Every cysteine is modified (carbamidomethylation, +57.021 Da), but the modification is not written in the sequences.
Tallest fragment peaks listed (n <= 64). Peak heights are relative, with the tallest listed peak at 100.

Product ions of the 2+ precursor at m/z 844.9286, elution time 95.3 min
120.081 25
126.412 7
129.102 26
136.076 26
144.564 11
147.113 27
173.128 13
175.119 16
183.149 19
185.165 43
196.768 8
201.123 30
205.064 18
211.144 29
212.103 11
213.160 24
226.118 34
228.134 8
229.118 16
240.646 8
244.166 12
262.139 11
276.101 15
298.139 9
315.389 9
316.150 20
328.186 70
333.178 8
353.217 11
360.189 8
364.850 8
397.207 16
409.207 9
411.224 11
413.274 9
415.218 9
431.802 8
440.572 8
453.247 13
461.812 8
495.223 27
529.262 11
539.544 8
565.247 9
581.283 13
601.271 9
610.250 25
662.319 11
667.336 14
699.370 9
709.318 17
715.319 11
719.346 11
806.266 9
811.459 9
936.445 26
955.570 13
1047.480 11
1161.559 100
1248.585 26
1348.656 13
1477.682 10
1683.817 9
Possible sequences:
1. LVDLSPQNLVDCSTK (99%)
Modified residues: only the fixed ones
Precursor error: -1.4 ppm
Explained intensity: 46%
Bonds covered: 9 of 14
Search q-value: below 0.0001
Precursor neutral mass: 1687.843 Da
Residues whose order the peaks leave open: L1-V2, P6-Q7, N8-L9, C12-T14
Annotation:
120.081 25 ?
126.412 7 ?
129.102 26 y1-H2O
136.076 26 ?
144.564 11 ?
147.113 27 y1
173.128 13 ?
175.119 16 ?
183.149 19 ?
185.165 43 a2
196.768 8 ?
201.123 30 ?
205.064 18 ?
211.144 29 ?
212.103 11 ?
213.160 24 b2
226.118 34 ?
228.134 8 ?
229.118 16 ?
240.646 8 ?
244.166 12 ?
262.139 11 ?
276.101 15 ?
298.139 9 internal-DLS-H2O
315.389 9 ?
316.150 20 internal-DLS
328.186 70 b3
333.178 8 ?
353.217 11 ?
360.189 8 ?
364.850 8 ?
397.207 16 ?
409.207 9 ?
411.224 11 ?
413.274 9 ?
415.218 9 internal-VDLS
431.802 8 ?
440.572 8 ?
453.247 13 internal-PQNL
461.812 8 ?
495.223 27 y4
529.262 11 ?
539.544 8 ?
565.247 9 ?
581.283 13 y10++
601.271 9 ?
610.250 25 y5
662.319 11 ?
667.336 14 ?
699.370 9 ?
709.318 17 y6
715.319 11 ?
719.346 11 ?
806.266 9 ?
811.459 9 ?
936.445 26 y8
955.570 13 ?
1047.480 11 y9-NH3
1161.559 100 y10
1248.585 26 y11
1348.656 13 ?
1477.682 10 ?
1683.817 9 ?

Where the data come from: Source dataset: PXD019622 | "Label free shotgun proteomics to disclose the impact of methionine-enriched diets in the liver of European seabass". The biological source of the sample is Dicentrarchus labrax. Conditions of this sample: material: liver; time: 85 days of feeding. Protease used: trypsin. Which instrument? Q Exactive.